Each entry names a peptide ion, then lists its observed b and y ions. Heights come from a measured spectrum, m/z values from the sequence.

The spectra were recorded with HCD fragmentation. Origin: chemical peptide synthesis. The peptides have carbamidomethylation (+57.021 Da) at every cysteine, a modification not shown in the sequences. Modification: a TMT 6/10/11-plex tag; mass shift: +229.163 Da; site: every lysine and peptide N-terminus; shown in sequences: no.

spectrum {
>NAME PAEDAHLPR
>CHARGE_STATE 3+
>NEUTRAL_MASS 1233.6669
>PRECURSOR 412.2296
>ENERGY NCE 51
ProductMz	Int.	ion
175.119	999	y1
261.661	50	y4^2
272.172	450	y2
327.223	30	b1
385.256	180	y3
398.260	250	b2
522.315	60	y4
527.303	150	b3
593.352	40	y5
642.330	410	b4
713.367	20	b5
}

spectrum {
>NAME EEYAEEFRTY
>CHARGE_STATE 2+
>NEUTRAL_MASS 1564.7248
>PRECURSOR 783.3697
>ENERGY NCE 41
ProductMz	Int.	ion
182.081	160	y1
283.129	180	y2
359.213	529	b1
439.230	100	y3
488.255	819	b2
586.298	569	y4
642.309	90	b8^2
651.319	999	b3
692.833	20	b9^2
715.341	190	y5
722.356	689	b4
844.384	40	y6
851.398	789	b5
915.421	160	y7
980.441	500	b6
1078.484	170	y8
1127.509	80	b7
1207.527	120	y9
}

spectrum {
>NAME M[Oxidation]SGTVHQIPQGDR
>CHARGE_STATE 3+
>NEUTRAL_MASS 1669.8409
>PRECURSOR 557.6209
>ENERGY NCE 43
ProductMz	Int.	ion
175.119	509	y1
286.643	70	y5^2
347.167	70	y3
429.721	100	b6^2
475.226	70	y4
475.744	80	y8^2
493.750	70	b7^2
521.259	40	b3
572.279	999	y5
604.313	50	y11^2
622.307	230	b4
685.363	270	y6
721.375	290	b5
813.421	240	y7
858.434	40	b6
950.480	70	y8
}

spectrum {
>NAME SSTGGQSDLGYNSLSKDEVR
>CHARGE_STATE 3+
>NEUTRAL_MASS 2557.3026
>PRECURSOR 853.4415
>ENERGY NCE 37
ProductMz	Int.	ion
175.119	589	y1
274.187	949	y2
317.202	330	b1
403.230	869	y3
404.234	350	b2
438.261	20	y5^2
481.777	80	y6^2
505.282	280	b3
518.257	120	y4
538.319	100	y7^2
562.303	250	b4
581.835	100	y8^2
619.325	240	b5
638.857	160	y9^2
720.388	120	y10^2
747.383	270	b6
748.899	180	y11^2
805.441	999	y12^2
834.415	100	b7
862.954	60	y13^2
875.515	30	y5
906.470	80	y14^2
949.442	939	b8
962.547	220	y6
999.010	40	y16^2
1021.034	30	b16^2
1027.521	110	y17^2
1062.526	110	b9
1075.631	60	y7
1078.045	90	y18^2
1078.547	310	b17^2
1119.548	230	b10
1121.561	90	y19^2
1143.068	160	b18^2
1162.663	120	y8
1192.603	210	b19^2
1276.706	100	y9
1282.611	60	b11
1396.654	30	b12
1439.769	30	y10
1496.791	70	y11
1609.875	20	y12
}